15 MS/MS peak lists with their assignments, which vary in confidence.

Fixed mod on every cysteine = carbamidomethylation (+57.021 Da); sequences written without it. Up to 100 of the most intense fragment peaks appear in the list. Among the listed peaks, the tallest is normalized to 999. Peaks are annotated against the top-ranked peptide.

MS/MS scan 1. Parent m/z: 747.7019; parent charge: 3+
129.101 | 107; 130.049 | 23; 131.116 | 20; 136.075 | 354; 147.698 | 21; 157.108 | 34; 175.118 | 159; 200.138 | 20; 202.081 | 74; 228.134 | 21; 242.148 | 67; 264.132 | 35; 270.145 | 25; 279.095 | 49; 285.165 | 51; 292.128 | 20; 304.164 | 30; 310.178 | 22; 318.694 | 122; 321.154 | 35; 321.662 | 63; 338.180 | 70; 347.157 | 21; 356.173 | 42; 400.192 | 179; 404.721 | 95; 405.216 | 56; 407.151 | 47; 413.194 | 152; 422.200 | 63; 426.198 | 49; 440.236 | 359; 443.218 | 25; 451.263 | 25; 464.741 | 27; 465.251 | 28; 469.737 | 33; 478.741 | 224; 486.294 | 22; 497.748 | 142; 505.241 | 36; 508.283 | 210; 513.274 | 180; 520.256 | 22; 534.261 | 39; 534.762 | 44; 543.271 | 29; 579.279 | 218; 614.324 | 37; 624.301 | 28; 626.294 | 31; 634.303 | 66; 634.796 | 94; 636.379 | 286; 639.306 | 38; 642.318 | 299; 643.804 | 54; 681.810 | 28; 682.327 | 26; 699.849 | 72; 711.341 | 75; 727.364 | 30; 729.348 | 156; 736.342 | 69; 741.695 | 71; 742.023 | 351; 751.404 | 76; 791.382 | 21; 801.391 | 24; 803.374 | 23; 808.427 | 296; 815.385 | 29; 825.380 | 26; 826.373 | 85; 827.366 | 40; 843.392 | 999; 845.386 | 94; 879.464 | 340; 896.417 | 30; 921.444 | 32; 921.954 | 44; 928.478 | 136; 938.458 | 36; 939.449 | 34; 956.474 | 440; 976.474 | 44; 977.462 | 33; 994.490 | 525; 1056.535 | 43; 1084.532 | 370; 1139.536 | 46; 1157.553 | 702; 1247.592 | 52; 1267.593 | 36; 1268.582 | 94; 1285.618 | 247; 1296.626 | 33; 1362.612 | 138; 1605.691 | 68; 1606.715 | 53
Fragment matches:
175.118 → y1 +R
508.283 → y4 +YGL
1285.618 → y11
228.134 → b2 +NL
543.271 → b5 +SVE
729.348 → b7 +DA
956.474 → b9 +AR
478.741 → b9²⁺
977.462 → b18²⁺
157.108 → y1-H2O
1267.593 → y11-H2O
1268.582 → y11-NH3
634.303 → y11-H2O²⁺
634.796 → y11-NH3²⁺
711.341 → b7-H2O
938.458 → b9-H2O
939.449 → b9-NH3
469.737 → b9-H2O²⁺
801.391 → b15-NH3²⁺
200.138 → a2
928.478 → a9
741.695 → parent-H2O³⁺
742.023 → parent-NH3³⁺
136.075 → Imm-Y
Candidate sequences:
1. NLSVEDAARLAHEDPDYGLR (confidence 70%)
2. anything else (confidence 30%)
Measured neutral mass: 2240.084 Da

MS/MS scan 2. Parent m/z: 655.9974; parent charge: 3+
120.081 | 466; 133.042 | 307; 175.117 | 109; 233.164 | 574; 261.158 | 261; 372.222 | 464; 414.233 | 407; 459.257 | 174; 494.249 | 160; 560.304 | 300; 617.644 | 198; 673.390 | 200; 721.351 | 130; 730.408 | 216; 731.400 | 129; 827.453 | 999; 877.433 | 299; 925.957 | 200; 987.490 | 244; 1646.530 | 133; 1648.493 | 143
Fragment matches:
372.222 → y4
459.257 → y5 +S
560.304 → y6 +T
673.390 → y7 +L
730.408 → y8 +G
827.453 → y9 +P
414.233 → y9²⁺
987.490 → y10 +C
494.249 → y10²⁺
261.158 → b2 +FI
233.164 → a2
120.081 → Imm-F
133.042 → Imm-C(cam)
Candidate sequences:
1. FILNGSSIM[+15.9949]CPGLTSPGAK (confidence 90%)
Share of listed intensity explained: 78%
Measured neutral mass: 1964.970 Da

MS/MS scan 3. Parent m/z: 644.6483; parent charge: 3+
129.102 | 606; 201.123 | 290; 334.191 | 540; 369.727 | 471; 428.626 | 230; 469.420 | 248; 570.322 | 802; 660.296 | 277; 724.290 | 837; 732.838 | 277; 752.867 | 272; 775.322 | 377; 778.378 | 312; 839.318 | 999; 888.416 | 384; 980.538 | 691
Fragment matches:
724.290 → y6
839.318 → y7 +D
570.322 → b5
334.191 → b6²⁺ +P
980.538 → b9 +VVD
660.296 → y6-CH4SO
775.322 → y7-CH4SO
Candidate sequences:
1. IKVDNPVVDLDGDEM[+15.9949]TR (confidence 90%)
Share of listed intensity explained: 59%
Measured neutral mass: 1930.923 Da

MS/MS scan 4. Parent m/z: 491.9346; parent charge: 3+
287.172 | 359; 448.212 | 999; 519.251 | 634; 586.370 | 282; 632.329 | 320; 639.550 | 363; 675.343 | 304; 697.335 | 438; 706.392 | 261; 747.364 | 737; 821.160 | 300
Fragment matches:
448.212 → y4
519.251 → y5 +A
632.329 → y6 +L
747.364 → y7 +D
Candidate sequences:
1. SSILNLVDLAGSER (confidence 90%)
Share of listed intensity explained: 54%
Measured neutral mass: 1472.782 Da

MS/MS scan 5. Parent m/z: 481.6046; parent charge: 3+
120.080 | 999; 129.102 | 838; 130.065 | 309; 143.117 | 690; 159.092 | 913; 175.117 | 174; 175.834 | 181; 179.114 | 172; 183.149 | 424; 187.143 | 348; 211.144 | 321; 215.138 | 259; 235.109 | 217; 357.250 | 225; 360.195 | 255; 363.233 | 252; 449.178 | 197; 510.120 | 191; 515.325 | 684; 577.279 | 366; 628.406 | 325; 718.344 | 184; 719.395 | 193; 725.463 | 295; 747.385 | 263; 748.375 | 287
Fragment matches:
175.117 → y1 +R
515.325 → y4 +LLN
628.406 → y5 +I
725.463 → y6 +P
363.233 → y6²⁺
718.344 → b7
Candidate sequences:
1. MTDTIGVPILLNR (confidence 90%)
Share of listed intensity explained: 20%
Measured neutral mass: 1441.792 Da

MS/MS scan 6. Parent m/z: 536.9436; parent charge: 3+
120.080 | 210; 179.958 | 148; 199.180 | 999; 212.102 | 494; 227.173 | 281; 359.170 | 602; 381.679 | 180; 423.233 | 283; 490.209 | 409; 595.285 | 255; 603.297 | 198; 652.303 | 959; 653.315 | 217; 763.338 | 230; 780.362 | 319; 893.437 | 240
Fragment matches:
423.233 → y3 +FTR
595.285 → y5 +GD
652.303 → y6 +G
780.362 → y7 +Q
893.437 → y8 +I
227.173 → b2 +II
763.338 → y7-NH3
381.679 → y7-H2O²⁺
199.180 → a2
212.102 → internal-PN
359.170 → internal-PNF
490.209 → internal-PNFM
603.297 → internal-PNFMI
120.080 → Imm-F
Candidate sequences:
1. IIPNFMIQGGDFTR (confidence 90%)
Share of listed intensity explained: 94%
Measured neutral mass: 1607.809 Da

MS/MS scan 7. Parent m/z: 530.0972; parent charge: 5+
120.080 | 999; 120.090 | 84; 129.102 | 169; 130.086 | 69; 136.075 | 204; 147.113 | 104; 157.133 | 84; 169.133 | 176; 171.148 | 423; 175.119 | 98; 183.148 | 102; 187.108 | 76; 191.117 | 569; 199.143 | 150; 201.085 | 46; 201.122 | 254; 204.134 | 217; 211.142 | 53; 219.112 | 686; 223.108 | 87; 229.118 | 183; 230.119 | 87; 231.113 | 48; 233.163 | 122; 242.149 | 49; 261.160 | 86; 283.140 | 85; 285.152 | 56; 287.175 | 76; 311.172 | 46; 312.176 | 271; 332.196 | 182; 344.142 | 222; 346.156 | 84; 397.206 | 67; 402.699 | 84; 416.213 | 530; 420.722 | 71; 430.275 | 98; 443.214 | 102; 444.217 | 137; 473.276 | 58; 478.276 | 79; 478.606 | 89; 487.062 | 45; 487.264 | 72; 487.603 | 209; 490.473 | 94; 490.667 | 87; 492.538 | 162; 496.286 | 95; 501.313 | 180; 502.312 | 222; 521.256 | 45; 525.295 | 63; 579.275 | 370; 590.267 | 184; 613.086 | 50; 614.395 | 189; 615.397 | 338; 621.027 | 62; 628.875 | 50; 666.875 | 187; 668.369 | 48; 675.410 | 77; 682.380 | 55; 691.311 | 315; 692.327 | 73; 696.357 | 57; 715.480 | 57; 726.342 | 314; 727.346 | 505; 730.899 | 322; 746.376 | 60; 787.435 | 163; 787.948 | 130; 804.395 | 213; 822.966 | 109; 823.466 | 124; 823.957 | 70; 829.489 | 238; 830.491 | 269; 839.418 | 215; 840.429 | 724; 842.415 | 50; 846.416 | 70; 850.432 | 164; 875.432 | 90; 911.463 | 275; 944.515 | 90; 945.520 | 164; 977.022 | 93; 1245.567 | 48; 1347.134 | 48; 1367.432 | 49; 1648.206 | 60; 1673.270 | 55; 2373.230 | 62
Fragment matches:
175.119 → y1 +R
312.176 → y2 +H
590.267 → y4 +YD
691.311 → y5 +T
346.156 → y5²⁺
231.113 → y5³⁺
804.395 → y6 +L
402.699 → y6²⁺
875.432 → y7 +A
977.022 → y16²⁺
199.143 → b2 +VV
171.148 → a2
136.075 → Imm-Y
Candidate sequences:
1. VVPVNGKPEIRPIMQIALTYDHR (confidence 90%)
Share of listed intensity explained: 14%
Measured neutral mass: 2645.450 Da

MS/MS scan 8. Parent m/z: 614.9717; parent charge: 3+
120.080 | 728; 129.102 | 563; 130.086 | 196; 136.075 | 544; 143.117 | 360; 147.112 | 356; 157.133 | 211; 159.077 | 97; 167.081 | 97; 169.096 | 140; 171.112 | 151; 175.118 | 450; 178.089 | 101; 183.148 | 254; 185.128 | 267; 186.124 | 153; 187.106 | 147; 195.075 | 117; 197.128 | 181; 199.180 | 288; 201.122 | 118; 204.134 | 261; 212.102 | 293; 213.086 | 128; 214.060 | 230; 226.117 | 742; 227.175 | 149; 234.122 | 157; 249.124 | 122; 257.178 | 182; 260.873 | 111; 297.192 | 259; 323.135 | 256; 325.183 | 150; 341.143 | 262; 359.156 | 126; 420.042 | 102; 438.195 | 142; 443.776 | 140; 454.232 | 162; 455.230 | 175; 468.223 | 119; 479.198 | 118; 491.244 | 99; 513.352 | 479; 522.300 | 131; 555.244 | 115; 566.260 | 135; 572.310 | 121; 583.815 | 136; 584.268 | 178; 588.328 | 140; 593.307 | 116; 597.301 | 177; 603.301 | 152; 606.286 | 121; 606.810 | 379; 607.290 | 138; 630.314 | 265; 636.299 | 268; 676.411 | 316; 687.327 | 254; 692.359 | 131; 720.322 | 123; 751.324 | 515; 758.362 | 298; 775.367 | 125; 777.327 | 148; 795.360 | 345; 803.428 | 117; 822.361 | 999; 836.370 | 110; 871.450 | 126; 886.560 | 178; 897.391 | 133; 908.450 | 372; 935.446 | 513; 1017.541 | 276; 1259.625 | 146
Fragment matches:
147.112 → y1 +K
204.134 → y2 +G
636.299 → y6
751.324 → y7 +D
822.361 → y8 +A
935.446 → y9 +L
468.223 → y9²⁺
1259.625 → y13
630.314 → y13²⁺
359.156 → b3 +ETQ
584.268 → b5 +PQ
795.360 → b8 +PGG
908.450 → b9 +I
129.102 → y1-H2O
130.086 → y1-NH3
186.124 → y2-H2O
187.106 → y2-NH3
687.327 → y7-CH4SO
758.362 → y8-CH4SO
871.450 → y9-CH4SO
213.086 → b2-H2O
341.143 → b3-H2O
438.195 → b4-H2O
566.260 → b5-H2O
720.322 → b7-H2O
212.102 → internal-PGG
325.183 → internal-PGGI
Candidate sequences:
1. ETQPQPGGILADDM[+15.9949]GLGK (confidence 90%)
Share of listed intensity explained: 41%
Measured neutral mass: 1841.893 Da

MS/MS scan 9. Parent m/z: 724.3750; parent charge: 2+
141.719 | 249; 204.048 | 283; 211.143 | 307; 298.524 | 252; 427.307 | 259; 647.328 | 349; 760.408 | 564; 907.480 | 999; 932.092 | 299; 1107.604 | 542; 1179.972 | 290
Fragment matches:
647.328 → y5
760.408 → y6 +L
907.480 → y7 +F
1107.604 → y9 +SL
Candidate sequences:
1. NPESLFLLEETR (confidence 90%)
Share of listed intensity explained: 56%
Measured neutral mass: 1446.735 Da

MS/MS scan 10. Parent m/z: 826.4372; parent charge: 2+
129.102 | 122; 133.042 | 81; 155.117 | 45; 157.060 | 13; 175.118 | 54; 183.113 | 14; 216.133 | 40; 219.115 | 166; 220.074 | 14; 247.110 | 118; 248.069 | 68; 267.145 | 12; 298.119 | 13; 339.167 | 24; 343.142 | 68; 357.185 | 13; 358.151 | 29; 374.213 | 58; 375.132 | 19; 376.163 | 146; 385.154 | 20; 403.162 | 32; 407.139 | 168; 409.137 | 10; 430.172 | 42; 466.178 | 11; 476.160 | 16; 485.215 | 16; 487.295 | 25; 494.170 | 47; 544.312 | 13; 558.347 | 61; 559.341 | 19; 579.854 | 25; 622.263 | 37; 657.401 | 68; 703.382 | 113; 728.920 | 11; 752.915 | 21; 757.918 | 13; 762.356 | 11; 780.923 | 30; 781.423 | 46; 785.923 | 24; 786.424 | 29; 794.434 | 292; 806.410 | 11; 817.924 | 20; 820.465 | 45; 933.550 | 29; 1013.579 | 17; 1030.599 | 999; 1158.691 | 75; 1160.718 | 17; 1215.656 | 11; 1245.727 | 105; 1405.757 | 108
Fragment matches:
175.118 → y1 +R
374.213 → y3 +AQ
487.295 → y4 +I
657.401 → y6 +VA
820.465 → y7 +Y
933.550 → y8 +L
1030.599 → y9 +P
1158.691 → y10 +K
579.854 → y10²⁺
1245.727 → y11 +S
1405.757 → y12 +C
703.382 → y12²⁺
752.915 → y13²⁺ +V
247.110 → b2 +M[+15.9949]V
407.139 → b3 +C
494.170 → b4 +S
622.263 → b5 +K
357.185 → y3-NH3
1013.579 → y9-NH3
183.113 → b2-CH4SO
343.142 → b3-CH4SO
430.172 → b4-CH4SO
476.160 → b4-H2O
219.115 → a2
466.178 → a4
794.434 → parent-CH4SO²⁺
817.924 → parent-NH3²⁺
216.133 → internal-SK
220.074 → internal-CS-CO
248.069 → internal-CS
358.151 → internal-CSK-H2O
376.163 → internal-CSK
544.312 → internal-PLYVA
133.042 → Imm-C(cam)
Candidate sequences:
1. M[+15.9949]VCSKPLYVAIAQR (confidence 99%)
Share of listed intensity explained: 84%
Measured neutral mass: 1650.860 Da

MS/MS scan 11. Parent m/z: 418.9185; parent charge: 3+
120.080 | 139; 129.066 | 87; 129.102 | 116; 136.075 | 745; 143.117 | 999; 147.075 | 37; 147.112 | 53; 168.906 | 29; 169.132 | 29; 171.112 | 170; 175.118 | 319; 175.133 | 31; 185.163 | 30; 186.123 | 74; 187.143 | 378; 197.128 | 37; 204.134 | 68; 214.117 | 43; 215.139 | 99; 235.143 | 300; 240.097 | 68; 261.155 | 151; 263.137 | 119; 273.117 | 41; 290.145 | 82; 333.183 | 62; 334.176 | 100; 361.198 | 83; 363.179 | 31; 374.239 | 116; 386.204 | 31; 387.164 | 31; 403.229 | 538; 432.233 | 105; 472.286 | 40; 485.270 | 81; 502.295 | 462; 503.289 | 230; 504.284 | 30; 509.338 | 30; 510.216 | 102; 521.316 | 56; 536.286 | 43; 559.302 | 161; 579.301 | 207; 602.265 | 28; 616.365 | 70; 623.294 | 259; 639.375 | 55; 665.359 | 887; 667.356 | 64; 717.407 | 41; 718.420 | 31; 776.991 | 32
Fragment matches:
147.112 → y1 +K
204.134 → y2 +G
261.155 → y3 +G
374.239 → y4 +L
616.365 → y6 +LE
717.407 → y7 +T
521.316 → y10²⁺ +KPV
214.117 → b2 +NV
639.375 → b6
129.102 → y1-H2O
485.270 → y5-H2O
186.123 → a2
Candidate sequences:
1. NVKPVTLELGGK (confidence 90%)
Share of listed intensity explained: 11%
Measured neutral mass: 1253.734 Da

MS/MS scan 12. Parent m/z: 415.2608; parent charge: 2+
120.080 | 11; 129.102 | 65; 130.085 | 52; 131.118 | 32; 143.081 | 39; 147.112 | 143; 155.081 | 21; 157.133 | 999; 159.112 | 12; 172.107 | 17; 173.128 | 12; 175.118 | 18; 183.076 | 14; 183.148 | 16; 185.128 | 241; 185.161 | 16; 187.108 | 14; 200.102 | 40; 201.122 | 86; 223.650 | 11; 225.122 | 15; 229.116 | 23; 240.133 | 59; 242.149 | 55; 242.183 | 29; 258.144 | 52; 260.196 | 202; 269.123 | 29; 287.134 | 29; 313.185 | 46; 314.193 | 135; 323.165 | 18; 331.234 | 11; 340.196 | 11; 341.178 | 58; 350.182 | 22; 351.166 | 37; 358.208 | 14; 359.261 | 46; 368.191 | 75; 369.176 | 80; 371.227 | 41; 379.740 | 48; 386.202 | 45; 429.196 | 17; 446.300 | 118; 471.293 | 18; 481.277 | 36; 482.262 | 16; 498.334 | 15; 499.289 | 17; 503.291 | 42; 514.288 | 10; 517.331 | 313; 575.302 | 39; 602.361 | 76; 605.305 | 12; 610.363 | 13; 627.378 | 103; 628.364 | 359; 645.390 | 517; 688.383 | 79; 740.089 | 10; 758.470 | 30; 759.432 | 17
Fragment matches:
147.112 → y1 +K
260.196 → y2 +L
359.261 → y3 +V
446.300 → y4 +S
223.650 → y4²⁺
517.331 → y5 +A
645.390 → y6 +Q
758.470 → y7 +L
379.740 → y7²⁺
185.128 → b2 +AL
313.185 → b3 +Q
129.102 → y1-H2O
130.085 → y1-NH3
242.183 → y2-H2O
627.378 → y6-H2O
628.364 → y6-NH3
314.193 → y6-H2O²⁺
371.227 → y7-NH3²⁺
157.133 → a2
159.112 → internal-SV-CO
172.107 → internal-QA-CO
187.108 → internal-SV
200.102 → internal-QA
240.133 → internal-ASV-H2O
242.149 → internal-LQ
258.144 → internal-ASV
269.123 → internal-QAS-H2O
287.134 → internal-QAS
386.202 → internal-QASV
Candidate sequences:
1. ALQASVLK (confidence 99%)
Share of listed intensity explained: 79%
Measured neutral mass: 828.507 Da

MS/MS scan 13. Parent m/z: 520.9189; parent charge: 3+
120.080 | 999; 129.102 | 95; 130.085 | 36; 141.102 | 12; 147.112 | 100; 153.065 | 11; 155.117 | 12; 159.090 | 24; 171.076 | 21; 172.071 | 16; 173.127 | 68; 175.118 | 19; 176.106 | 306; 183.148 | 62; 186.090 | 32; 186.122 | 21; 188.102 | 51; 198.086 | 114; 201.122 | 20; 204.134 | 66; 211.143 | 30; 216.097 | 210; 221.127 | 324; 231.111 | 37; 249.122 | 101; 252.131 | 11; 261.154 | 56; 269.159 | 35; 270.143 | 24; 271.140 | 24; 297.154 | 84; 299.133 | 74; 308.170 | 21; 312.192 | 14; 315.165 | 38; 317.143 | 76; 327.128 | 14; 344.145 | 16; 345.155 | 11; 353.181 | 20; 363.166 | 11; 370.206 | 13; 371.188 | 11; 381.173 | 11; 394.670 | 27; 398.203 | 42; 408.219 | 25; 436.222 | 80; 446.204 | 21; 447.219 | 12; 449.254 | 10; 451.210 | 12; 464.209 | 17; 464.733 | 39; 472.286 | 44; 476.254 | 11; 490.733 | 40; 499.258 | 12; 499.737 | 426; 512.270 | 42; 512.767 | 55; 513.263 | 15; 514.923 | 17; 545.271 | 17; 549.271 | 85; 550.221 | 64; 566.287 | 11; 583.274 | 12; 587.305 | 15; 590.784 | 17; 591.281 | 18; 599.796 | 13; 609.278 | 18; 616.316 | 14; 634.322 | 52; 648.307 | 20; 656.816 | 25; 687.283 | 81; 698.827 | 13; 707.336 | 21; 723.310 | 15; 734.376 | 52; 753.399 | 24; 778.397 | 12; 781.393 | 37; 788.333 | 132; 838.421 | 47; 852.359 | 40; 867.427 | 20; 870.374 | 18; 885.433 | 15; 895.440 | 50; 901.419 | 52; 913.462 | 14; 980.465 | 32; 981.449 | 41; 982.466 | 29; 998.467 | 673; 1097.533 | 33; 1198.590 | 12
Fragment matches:
147.112 → y1 +K
550.221 → y4 +CNE
687.283 → y5 +H
344.145 → y5²⁺
788.333 → y6 +T
394.670 → y6²⁺
901.419 → y7 +L
451.210 → y7²⁺
998.467 → y8 +P
499.737 → y8²⁺
1097.533 → y9 +V
549.271 → y9²⁺
1198.590 → y10 +T
599.796 → y10²⁺
656.816 → y11²⁺ +N
707.336 → y12²⁺ +T
249.122 → b2 +FT
363.166 → b3 +N
464.209 → b4 +T
129.102 → y1-H2O
130.085 → y1-NH3
980.465 → y8-H2O
981.449 → y8-NH3
490.733 → y8-H2O²⁺
590.784 → y10-H2O²⁺
591.281 → y10-NH3²⁺
648.307 → y11-NH3²⁺
231.111 → b2-H2O
345.155 → b3-H2O
446.204 → b4-H2O
545.271 → b5-H2O
221.127 → a2
173.127 → internal-TV-CO
183.148 → internal-PL-CO
188.102 → internal-TN-CO
198.086 → internal-TN-H2O
201.122 → internal-TV
211.143 → internal-PL
216.097 → internal-TN
297.154 → internal-NTV-H2O
299.133 → internal-TNT-H2O
312.192 → internal-PLT
315.165 → internal-NTV
317.143 → internal-TNT
609.278 → internal-PLTHC
120.080 → Imm-F
Candidate sequences:
1. FTNTVPLTHCNEK (confidence 99%)
Share of listed intensity explained: 73%
Measured neutral mass: 1559.735 Da

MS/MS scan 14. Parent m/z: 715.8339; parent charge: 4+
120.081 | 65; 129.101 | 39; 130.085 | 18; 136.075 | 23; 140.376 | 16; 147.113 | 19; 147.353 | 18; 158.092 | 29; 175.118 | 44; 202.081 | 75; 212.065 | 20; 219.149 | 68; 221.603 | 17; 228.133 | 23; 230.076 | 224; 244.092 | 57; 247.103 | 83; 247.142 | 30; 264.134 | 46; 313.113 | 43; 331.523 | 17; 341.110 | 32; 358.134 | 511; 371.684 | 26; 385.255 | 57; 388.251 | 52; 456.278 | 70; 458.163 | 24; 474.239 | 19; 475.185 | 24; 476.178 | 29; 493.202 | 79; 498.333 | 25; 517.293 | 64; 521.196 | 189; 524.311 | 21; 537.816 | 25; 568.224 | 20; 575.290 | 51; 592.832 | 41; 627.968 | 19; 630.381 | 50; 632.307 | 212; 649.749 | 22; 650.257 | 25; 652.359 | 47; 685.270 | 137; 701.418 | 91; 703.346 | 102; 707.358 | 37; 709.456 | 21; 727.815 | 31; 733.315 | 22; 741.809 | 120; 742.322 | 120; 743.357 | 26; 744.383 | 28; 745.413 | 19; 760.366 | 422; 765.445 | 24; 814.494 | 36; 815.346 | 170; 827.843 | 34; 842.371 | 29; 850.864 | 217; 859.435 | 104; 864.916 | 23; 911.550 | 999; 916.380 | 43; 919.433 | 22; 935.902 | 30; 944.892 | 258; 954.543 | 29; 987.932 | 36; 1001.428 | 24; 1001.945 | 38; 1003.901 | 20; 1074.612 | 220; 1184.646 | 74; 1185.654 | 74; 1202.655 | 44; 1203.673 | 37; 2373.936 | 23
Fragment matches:
175.118 → y1 +R
474.239 → y4 +NNA
575.290 → y5 +T
632.307 → y6 +G
703.346 → y7 +A
760.366 → y8 +G
859.435 → y9 +V
649.749 → b12²⁺
685.270 → b13²⁺ +A
741.809 → b14²⁺ +I
815.346 → b15²⁺ +F
850.864 → b16²⁺ +A
916.380 → b17²⁺ +M
944.892 → b18²⁺ +G
1001.428 → b19²⁺ +L
158.092 → y1-NH3
371.684 → y8-H2O²⁺
228.133 → internal-VGA
120.081 → Imm-F
650.257 → b12²⁺ iso1
Candidate sequences:
1. FSHDSDADTAHNAIFAMGLVGAGTNNAR (confidence 99%)
Share of listed intensity explained: 33%
Measured neutral mass: 2859.306 Da

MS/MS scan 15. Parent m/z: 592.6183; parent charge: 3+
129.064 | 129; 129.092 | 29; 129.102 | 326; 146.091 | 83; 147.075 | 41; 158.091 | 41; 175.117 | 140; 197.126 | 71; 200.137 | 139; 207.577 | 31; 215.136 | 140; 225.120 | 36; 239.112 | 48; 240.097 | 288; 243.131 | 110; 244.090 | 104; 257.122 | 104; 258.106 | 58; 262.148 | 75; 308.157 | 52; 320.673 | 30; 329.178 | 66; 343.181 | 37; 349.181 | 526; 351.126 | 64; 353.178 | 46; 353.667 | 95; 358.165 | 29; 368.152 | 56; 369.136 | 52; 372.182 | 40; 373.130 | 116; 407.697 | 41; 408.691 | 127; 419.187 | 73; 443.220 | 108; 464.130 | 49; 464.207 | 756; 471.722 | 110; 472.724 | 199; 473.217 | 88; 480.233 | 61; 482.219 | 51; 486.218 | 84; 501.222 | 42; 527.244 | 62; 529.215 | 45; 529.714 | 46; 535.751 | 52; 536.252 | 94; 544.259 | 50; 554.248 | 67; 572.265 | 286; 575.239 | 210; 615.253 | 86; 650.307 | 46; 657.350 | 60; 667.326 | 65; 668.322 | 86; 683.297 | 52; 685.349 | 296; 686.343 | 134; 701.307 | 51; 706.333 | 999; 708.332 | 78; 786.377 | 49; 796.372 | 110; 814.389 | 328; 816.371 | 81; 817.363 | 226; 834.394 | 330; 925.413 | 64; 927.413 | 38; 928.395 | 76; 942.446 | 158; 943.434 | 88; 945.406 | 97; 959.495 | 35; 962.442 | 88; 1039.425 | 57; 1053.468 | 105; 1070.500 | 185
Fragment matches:
175.117 → y1 +R
262.148 → y2 +S
349.181 → y3 +S
464.207 → y4 +D
706.333 → y6 +IE
353.667 → y6²⁺
834.394 → y7 +Q
962.442 → y8 +Q
667.326 → y11²⁺ +ELE
200.137 → b2 +AK
443.220 → b4 +NE
572.265 → b5 +E
685.349 → b6 +L
343.181 → b6²⁺
814.389 → b7 +E
407.697 → b7²⁺
942.446 → b8 +Q
471.722 → b8²⁺
1070.500 → b9 +Q
535.751 → b9²⁺
158.091 → y1-NH3
575.239 → y5-H2O
816.371 → y7-H2O
817.363 → y7-NH3
408.691 → y7-H2O²⁺
945.406 → y8-NH3
472.724 → y8-H2O²⁺
473.217 → y8-NH3²⁺
554.248 → b5-H2O
668.322 → b6-NH3
796.372 → b7-H2O
925.413 → b8-NH3
1053.468 → b9-NH3
527.244 → b9-NH3²⁺
657.350 → a6
215.136 → internal-EL-CO
225.120 → internal-EL-H2O
240.097 → internal-EQ-H2O
243.131 → internal-EL
244.090 → internal-NE
257.122 → internal-QQ
258.106 → internal-EQ
372.182 → internal-KNE
373.130 → internal-NEE
486.218 → internal-NEEL
Candidate sequences:
1. AKNEELEQQIEDSSR (confidence 98%)
Share of listed intensity explained: 75%
Measured neutral mass: 1774.833 Da

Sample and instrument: Taxon: Caenorhabditis elegans. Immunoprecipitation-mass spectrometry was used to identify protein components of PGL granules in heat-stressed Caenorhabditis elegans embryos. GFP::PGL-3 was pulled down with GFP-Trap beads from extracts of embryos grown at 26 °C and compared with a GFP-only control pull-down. Sample conditions: material: embryos; treatment: heat stress (26 °C); extract: GFP-Trap immunoprecipitation. The protease used was trypsin. The fragmentation method was HCD, and the measurements were made on Orbitrap Exploris 480.